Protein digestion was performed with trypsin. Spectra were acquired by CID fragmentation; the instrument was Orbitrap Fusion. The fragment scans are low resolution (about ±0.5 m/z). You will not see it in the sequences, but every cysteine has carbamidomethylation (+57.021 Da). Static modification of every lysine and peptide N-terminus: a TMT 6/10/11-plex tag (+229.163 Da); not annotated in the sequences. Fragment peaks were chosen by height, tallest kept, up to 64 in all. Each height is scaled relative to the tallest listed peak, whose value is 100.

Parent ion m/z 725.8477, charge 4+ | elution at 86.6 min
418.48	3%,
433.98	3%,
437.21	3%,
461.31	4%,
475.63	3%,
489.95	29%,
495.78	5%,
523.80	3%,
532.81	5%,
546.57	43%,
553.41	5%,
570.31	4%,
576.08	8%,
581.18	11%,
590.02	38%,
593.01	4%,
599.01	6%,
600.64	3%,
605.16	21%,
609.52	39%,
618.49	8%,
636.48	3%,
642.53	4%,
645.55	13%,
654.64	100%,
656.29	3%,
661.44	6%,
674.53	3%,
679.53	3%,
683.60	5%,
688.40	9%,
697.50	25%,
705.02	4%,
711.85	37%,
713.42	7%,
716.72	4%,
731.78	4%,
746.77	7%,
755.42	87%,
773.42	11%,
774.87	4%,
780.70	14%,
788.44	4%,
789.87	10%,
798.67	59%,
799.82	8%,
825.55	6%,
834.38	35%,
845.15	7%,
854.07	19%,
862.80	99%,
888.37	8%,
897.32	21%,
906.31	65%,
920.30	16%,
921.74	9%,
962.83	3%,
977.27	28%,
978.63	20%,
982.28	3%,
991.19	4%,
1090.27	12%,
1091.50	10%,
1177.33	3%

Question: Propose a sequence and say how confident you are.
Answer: NWDAGFGLSGASSNPCSETYHGK [high]

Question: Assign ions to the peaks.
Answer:
570.31: y_3
773.42: b_5
798.67: y_12^2
834.38: y_5
862.80: y_14^2
897.32: y_15-17^2 or y_15-18^2
906.31: y_15^2
920.30: b_6
977.27: b_7
1090.27: b_8